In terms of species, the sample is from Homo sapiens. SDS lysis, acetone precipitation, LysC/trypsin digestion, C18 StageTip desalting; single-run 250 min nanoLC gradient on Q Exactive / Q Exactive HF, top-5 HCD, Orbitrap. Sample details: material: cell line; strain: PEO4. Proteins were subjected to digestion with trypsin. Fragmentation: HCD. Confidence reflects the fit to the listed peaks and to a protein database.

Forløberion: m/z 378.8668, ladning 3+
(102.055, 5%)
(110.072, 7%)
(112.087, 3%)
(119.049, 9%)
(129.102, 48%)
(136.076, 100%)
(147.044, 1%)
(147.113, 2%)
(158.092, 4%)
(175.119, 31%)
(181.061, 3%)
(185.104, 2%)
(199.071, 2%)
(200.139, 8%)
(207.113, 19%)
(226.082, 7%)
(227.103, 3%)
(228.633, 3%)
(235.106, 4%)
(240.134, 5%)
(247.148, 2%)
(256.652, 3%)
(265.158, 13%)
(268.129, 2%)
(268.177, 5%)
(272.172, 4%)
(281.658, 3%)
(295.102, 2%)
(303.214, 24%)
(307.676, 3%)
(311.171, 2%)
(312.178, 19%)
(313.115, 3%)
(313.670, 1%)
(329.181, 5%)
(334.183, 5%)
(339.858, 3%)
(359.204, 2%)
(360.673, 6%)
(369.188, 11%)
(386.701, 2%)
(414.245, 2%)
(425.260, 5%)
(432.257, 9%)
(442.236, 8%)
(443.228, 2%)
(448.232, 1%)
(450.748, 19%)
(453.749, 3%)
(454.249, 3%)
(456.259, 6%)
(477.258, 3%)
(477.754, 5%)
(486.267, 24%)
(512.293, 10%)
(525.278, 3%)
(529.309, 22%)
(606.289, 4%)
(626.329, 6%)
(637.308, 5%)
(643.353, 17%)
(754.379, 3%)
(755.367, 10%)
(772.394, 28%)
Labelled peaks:
| m/z | ion |
|---|---|
| 175.119 | y1+ +R |
| 303.214 | y2+ +K |
| 432.257 | y3+ +E |
| 529.309 | y4+ +P |
| 265.158 | y4++ |
| 643.353 | y5+ +N |
| 772.394 | y6+ +E |
| 386.701 | y6++ |
| 450.748 | y7++ +K |
| 486.267 | y8++ +A |
| 235.106 | b2+ +YA |
| 606.289 | b5+ +KEN |
| 158.092 | y1-NH3+ |
| 414.245 | y3-H2O+ |
| 626.329 | y5-NH3+ |
| 754.379 | y6-H2O+ |
| 755.367 | y6-NH3+ |
| 442.236 | y7-NH3++ |
| 477.258 | y8-H2O++ |
| 477.754 | y8-NH3++ |
| 207.113 | a2+ |
| 200.139 | internal-AK |
| 227.103 | internal-PE |
| 311.171 | internal-AKE-H2O |
| 329.181 | internal-AKE |
| 102.055 | imm(E) |
| 112.087 | imm(R-NH3) |
| 136.076 | imm(Y) |
Sequence: YAKENPEKR, probability 0.99
Modifications: none | Formula: C49H79N15O16 | Matched intensity: 65% | Bond coverage: 8 of 8 | Precursor neutral mass: 1133.579 Da | Order not fixed by the main ion series: none